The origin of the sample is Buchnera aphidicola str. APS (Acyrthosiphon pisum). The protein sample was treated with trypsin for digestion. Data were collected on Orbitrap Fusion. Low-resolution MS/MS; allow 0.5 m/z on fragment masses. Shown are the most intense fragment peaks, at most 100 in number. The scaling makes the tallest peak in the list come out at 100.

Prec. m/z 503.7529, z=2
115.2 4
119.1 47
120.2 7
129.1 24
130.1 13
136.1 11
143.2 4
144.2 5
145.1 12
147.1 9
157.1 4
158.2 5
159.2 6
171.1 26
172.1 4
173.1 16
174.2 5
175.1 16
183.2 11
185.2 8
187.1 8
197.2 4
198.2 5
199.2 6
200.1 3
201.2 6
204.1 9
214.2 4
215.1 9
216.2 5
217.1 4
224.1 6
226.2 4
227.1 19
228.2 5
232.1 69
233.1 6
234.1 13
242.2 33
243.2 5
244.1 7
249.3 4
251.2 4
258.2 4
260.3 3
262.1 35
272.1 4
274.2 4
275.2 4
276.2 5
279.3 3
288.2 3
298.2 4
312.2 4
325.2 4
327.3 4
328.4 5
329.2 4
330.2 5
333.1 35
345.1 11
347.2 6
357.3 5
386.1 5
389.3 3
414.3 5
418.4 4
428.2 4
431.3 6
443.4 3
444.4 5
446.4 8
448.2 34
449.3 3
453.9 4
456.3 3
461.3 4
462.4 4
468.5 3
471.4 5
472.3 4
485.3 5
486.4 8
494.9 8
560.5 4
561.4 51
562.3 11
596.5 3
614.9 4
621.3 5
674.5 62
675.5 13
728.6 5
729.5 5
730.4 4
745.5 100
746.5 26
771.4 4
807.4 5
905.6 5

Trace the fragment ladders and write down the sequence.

The precursor m/z of 503.7529 at charge 2+ translates to a neutral mass of 1005.491 Da.

y ions, from the C-terminus, starting at water plus a proton (19.018):
y1 175.1: +156.1 = R
y2 232.1: +57.0 = G
y3 347.2: +115.1 = D
y4 448.2: +101.0 = T
y5 561.4: +113.2 = L/I
y6 674.5: +113.1 = L/I
y7 745.5: +71.0 = A
From the final y ion to the whole peptide (MH+): 261.0 = a mass that would fit C(+57.02) + T, or F + N, or M(+15.99) + N

b series (read from the N-terminus; start 1.007, a proton):
b2 262.1: +261.1 = a mass that would fit C(+57.02) + T, or F + N, or M(+15.99) + N
b3 333.1: +71.0 = A

Putting the steps together: {261.1}ALLTDGR. This is not a full sequence. Read L as L or I.

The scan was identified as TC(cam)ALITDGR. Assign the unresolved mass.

The gap of 261.1 is TC(cam), calculated 261.078.
Peptide mass: 1005.491 Da (calculated).

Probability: 99%
Ion assignments: 745.5 -> y7, 232.1 -> y2, 674.5 -> y6, 561.4 -> y5, 262.1 -> b2, 333.1 -> b3, 448.2 -> y4, 746.5 -> y7 isotope, 175.1 -> y1, 234.1 -> a2, 675.5 -> y6 isotope, 562.3 -> y5 isotope, 215.1 -> y2-NH3, 494.9 -> precursor-H2O++, 244.1 -> b2-H2O, 347.2 -> y3, 330.2 -> y3-NH3, 157.1 -> y1-H2O, 428.2 -> b4-H2O, 449.3 -> y4 isotope